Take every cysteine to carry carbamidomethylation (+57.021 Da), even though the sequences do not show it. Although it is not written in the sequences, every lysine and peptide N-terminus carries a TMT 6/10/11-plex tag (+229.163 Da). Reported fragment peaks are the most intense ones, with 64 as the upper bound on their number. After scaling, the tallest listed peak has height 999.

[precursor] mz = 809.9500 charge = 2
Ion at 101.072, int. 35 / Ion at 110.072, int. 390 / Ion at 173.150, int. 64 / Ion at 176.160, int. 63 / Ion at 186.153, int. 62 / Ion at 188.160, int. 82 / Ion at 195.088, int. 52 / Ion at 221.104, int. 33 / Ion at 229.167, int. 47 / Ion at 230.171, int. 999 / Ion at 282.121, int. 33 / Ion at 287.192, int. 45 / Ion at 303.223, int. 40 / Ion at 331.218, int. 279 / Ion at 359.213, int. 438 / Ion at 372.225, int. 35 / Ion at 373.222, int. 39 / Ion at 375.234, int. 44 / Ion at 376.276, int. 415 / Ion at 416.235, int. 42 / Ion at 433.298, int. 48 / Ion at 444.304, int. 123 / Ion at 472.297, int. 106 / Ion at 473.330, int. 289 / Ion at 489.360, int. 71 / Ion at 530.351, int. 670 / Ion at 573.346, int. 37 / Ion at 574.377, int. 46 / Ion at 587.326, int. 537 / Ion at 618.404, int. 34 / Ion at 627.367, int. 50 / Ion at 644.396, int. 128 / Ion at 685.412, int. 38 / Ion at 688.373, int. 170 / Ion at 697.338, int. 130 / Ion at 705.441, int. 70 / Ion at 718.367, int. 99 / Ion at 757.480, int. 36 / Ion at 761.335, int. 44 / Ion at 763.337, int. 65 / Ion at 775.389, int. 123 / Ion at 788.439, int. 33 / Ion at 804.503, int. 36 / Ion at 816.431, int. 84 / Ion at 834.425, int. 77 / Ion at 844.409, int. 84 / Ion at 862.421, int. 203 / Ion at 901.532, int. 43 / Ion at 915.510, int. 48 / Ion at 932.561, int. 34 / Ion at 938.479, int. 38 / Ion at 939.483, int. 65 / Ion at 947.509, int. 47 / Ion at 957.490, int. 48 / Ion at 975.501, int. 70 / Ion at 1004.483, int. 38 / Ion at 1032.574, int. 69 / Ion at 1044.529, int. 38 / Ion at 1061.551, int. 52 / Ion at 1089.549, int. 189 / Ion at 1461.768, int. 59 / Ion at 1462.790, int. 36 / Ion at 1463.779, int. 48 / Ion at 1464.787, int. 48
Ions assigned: 376.276 [y(1)]; 433.298 [y(2)]; 530.351 [y(3)]; 644.396 [y(4)]; 757.480 [y(5)]; 901.532 [y(7)]; 1032.574 [y(8)]; 359.213 [b(1)]; 472.297 [b(2)]; 587.326 [b(3)]; 718.367 [b(4)]; 775.389 [b(5)]; 862.421 [b(6)]; 975.501 [b(7)]; 1089.549 [b(8)]; 627.367 [y(4)-NH3]; 844.409 [b(6)-H2O]; 957.490 [b(7)-H2O]; 331.218 [a(1)]; 444.304 [a(2)]; 834.425 [a(6)]; 947.509 [a(7)]; 1061.551 [a(8)]; 230.171 [whole tag]
Candidates:
1) EIDMGSLNPGK - very high
PTMs: only the fixed ones
Chemical formula: C64[13C]8H121N15[15N]2O22S
Theoretical neutral mass: 1617.8802 Da
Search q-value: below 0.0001
From protein: Hexokinase-2 (Hk2, O08528)
Species: Mus musculus
Observed mass: 1617.885 Da
Likely co-fragmented peptide: TLEDQVSELK, 2+, precursor 810.47. Ions: 489.360 [y(2)]; 573.346 [b(3)]; 618.404 [y(3)]; 688.373 [b(4)]; 705.441 [y(4)]; 804.503 [y(5)]; 816.431 [b(5)]; 932.561 [y(6)]

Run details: In terms of species, the sample is from Mus musculus. The sample: material: skeletal muscle. The protease used was trypsin. The instrument was Q Exactive HF.